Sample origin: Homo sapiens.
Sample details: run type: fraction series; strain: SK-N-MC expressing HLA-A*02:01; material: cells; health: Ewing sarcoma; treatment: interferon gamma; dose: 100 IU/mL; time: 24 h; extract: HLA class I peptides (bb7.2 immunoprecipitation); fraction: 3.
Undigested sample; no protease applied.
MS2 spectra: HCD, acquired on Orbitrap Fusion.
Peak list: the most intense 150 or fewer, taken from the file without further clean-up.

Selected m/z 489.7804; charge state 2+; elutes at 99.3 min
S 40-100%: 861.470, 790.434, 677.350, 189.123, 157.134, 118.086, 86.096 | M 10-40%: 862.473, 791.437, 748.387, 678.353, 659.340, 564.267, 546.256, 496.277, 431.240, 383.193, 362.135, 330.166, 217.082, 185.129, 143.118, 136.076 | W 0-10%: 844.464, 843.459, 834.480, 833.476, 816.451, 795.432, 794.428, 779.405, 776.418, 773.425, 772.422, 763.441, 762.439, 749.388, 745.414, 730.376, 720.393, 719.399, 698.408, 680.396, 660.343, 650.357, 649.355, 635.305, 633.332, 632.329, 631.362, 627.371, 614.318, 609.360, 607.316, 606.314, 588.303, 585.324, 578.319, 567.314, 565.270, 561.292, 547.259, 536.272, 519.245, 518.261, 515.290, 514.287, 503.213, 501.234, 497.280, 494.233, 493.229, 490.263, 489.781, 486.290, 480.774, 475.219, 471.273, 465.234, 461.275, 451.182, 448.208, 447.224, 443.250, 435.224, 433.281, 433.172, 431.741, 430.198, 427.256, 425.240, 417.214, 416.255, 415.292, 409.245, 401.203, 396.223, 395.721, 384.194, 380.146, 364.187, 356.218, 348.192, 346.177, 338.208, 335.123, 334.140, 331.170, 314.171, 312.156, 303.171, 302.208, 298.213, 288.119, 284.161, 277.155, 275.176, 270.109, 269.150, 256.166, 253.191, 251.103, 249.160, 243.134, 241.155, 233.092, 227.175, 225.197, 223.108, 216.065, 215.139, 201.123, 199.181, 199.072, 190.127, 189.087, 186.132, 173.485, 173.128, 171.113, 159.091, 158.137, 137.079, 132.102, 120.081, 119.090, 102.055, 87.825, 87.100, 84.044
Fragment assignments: y1 +V 118.086, y2 +A 189.123, y3 +L 302.208, y4 +L 415.292, y6 +SE 631.362, y7 +Y 794.428, b2 +AL 185.129, b3 +Y 348.192, b4 +S 435.224, b5 +E 564.267, b6 +L 677.350, b7 +L 790.434, b8 +A 861.470, y2-H2O 171.113, y7-H2O 776.418, b4-H2O 417.214, b5-H2O 546.256, b6-H2O 659.340, b7-H2O 772.422, b8-H2O 843.459, a2 157.134, a5 536.272, a6 649.355, a7 762.439, a8 833.476, prec-H2O++ 480.774, prec++ 489.781, internal SE-CO 189.087, internal SE-H2O 199.072, internal LL-CO 199.181, internal EL-CO 215.139, internal SE 217.082, internal YS-CO 223.108, internal LL 227.175, internal YS-H2O 233.092, internal EL 243.134, internal LY-CO 249.160, internal YS 251.103, internal LY 277.155, internal LLA 298.213, internal SEL-H2O 312.156, internal SEL 330.166, internal ELL-H2O 338.208, internal LYS-H2O 346.177, internal ELL 356.218, internal YSE-H2O 362.135, internal LYS 364.187, internal YSE 380.146, internal ELLA 427.256, internal SELL 443.250, internal LYSE 493.229, immonium E-H2O 84.044, immonium L/I 86.096, immonium E 102.055, immonium Y 136.076, immonium L/I 13C 87.100, y1 13C 119.090, immonium Y 13C 137.079, a2 13C 158.137, b2 13C 186.132, y2 13C 190.127, internal SEL 13C 331.170, internal LYSE 13C 494.233, b5-H2O 13C 547.259, b5 13C 565.270, a6 13C 650.357, b6-H2O 13C 660.343, b6 13C 678.353, a7 13C 763.441, b7-H2O 13C 773.425, b7 13C 791.437, y7 13C 795.432, a8 13C 834.480, b8-H2O 13C 844.464, b8 13C 862.473
Best hit: ALYSELLAV
Certainty: 99%
Modifications: none
Calculated monoisotopic mass: 977.5433 Da
Error: +3.0 ppm
Intensity explained: 76%
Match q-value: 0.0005
Protein: E3 ubiquitin-protein ligase UBR5 (UBR5, O95071)
Residues: 376-384
Taxon: Homo sapiens
Observed mass: 977.546 Da
Order not shown by the fragments: A1-L2